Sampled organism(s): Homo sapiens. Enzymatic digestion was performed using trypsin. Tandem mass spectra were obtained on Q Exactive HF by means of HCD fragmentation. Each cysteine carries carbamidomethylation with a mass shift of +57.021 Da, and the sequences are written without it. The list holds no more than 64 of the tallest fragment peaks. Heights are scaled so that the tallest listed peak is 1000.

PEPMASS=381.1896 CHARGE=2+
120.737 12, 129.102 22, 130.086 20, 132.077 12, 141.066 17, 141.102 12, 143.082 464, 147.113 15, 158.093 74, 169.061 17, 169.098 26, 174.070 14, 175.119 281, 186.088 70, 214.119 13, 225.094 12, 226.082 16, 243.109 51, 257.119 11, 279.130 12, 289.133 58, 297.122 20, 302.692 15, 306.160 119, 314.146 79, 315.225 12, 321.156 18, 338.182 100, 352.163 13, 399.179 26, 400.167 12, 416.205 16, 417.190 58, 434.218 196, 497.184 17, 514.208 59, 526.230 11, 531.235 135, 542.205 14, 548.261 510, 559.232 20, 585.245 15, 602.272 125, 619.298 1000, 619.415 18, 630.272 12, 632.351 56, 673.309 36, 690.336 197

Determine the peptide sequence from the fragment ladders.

The precursor's neutral mass is 760.365 Da, given m/z 381.1896 and charge 2+.

Stepping through the y ions from the C-terminus, beginning from water plus a proton (19.018):
y1 175.119: +156.101 = R
y2 306.160: +131.041 = M
y3 434.218: +128.058 = Q
y4 548.261: +114.043 = N
y5 619.298: +71.037 = A
y6 690.336: +71.038 = A
How far from the last y ion to MH+? 71.04 = A

b series (read from the N-terminus; start 1.007, a proton):
b2 143.082: +142.075 = a gap consistent with A + A
b3 214.119: +71.037 = A

Result: AAANQMR, 760.365 Da (calculated).

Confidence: 0.99
Fragment assignments:
143.082,b2
158.093,y1-NH3
175.119,y1
186.088,internal AN
214.119,b3
243.109,internal NQ
289.133,y2-NH3
306.160,y2
314.146,internal ANQ
416.205,y3-H2O
417.190,y3-NH3
434.218,y3
531.235,y4-NH3
548.261,y4
602.272,y5-NH3
619.298,y5
673.309,y6-NH3
690.336,y6